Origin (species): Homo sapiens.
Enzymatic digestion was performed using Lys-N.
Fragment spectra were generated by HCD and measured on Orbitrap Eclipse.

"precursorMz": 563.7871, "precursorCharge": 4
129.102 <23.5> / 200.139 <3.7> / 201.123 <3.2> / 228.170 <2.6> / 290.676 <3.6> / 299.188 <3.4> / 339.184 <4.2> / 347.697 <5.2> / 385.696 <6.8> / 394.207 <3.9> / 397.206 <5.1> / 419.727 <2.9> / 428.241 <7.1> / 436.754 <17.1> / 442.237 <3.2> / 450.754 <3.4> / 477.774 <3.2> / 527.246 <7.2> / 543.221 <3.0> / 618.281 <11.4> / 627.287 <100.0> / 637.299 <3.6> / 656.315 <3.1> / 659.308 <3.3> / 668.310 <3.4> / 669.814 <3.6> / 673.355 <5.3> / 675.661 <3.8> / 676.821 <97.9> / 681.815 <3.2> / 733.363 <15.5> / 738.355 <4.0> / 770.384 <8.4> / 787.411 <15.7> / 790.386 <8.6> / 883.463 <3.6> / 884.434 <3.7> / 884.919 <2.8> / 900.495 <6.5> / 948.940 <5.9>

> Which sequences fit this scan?
KVKEGMNIVEAMERFGSRNG
Confidence: firm, 99%

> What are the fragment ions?
637.299 = y6, 397.206 = y7 2+, 527.246 = y9 2+, 627.287 = y11 2+, 676.821 = y12 2+, 733.363 = y13 2+, 790.386 = y14 2+, 948.940 = y17 2+, 675.661 = y18 3+, 228.170 = b2, 787.411 = b7, 394.207 = b7 2+, 900.495 = b8, 450.754 = b8 2+, 618.281 = y11-H2O 2+, 668.310 = y12-NH3 2+, 770.384 = b7-NH3, 385.696 = b7-NH3 2+, 883.463 = b8-NH3, 442.237 = b8-NH3 2+

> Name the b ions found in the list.
b2, b7 and b8.

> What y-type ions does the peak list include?
y6, y7, y9, y11, y12, y13, y14, y17 and y18.